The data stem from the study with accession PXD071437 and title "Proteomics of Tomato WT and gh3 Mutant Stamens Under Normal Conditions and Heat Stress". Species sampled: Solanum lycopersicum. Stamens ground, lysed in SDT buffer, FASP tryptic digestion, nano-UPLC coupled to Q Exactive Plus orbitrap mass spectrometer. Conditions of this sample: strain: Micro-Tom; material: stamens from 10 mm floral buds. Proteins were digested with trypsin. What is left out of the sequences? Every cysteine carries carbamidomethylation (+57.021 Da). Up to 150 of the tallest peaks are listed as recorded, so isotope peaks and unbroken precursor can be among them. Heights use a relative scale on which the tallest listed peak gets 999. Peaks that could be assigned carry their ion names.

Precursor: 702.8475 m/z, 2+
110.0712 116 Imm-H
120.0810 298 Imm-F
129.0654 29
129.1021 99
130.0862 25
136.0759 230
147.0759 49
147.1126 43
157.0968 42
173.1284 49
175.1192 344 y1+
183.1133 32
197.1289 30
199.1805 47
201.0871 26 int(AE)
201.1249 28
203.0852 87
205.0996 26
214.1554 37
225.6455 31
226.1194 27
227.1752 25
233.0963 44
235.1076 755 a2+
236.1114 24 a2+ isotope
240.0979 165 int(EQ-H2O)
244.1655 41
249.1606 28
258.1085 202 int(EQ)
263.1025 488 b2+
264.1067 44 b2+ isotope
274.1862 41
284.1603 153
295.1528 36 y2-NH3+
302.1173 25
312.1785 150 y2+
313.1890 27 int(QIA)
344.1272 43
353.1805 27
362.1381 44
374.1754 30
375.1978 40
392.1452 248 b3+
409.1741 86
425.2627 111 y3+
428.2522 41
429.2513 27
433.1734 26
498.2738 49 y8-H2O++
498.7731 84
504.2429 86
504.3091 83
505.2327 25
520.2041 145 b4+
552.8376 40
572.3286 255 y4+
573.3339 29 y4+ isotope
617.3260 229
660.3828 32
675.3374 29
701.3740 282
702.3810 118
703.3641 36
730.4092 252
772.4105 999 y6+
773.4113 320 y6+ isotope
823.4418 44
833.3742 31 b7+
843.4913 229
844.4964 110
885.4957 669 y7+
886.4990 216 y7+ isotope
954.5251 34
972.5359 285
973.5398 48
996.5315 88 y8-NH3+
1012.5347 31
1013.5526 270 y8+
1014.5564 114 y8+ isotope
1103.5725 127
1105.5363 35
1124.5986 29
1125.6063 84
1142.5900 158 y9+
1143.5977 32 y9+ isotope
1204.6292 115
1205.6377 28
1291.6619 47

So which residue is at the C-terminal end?
R (arginine).

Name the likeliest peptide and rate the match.
DFEQIAEFLHR
Confidence: 0.99
Apparently also in the isolation window: LSTMELLLEAER (2+), giving b2+ 201.1249, y3+ 375.1978, y4+ 504.2429, y5+ 617.3260, b6+ 675.3374, y6+ 730.4092, y7+ 843.4913, y8+ 972.5359, y9+ 1103.5725, y10+ 1204.6292, y11+ 1291.6619